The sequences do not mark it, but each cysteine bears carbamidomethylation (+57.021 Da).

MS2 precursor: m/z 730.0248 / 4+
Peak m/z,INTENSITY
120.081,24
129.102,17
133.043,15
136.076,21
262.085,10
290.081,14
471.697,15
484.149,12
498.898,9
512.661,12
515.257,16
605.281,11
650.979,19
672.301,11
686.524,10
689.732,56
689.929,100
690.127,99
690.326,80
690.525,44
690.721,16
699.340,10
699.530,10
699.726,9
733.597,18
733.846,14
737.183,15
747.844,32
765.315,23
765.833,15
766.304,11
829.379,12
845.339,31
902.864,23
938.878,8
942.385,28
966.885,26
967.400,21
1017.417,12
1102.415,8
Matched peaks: 845.339 (y8), 942.385 (y9 +P), 471.697 (y9^2), 1102.415 (y10 +C), 672.301 (y12^2 +LK), 902.864 (y16^2), 966.885 (y18^2 +GA), 1017.417 (y19^2 +T), 290.081 (b2 +CE), 737.183 (b6), 133.043 (a1), 262.085 (a2), 120.081 (F immonium)
Best hit: CECDDGFTGADCGELKCPN(deam)GCSGHGR, fairly confident, 90%
Chemical formula: C111H169N37O46S5 | Protein: Tenascin (TNC, P24821) | Measured neutral mass: 2916.070 Da | Stretches of unproven order: C1-E2, C3-G6, G9-A10, D11-E14, L15-K16, N19-R26

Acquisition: The sample comes from Homo sapiens. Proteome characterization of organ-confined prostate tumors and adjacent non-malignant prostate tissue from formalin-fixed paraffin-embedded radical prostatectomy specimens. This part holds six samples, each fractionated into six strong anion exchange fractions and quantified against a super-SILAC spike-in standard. Conditions of this sample: material: prostate tissue, FFPE radical prostatectomy; extract: whole cell protein extract, FASP digest; method: super-SILAC spike-in, SAX fractionation, Q Exactive. Protein cleavage by trypsin. These are HCD spectra.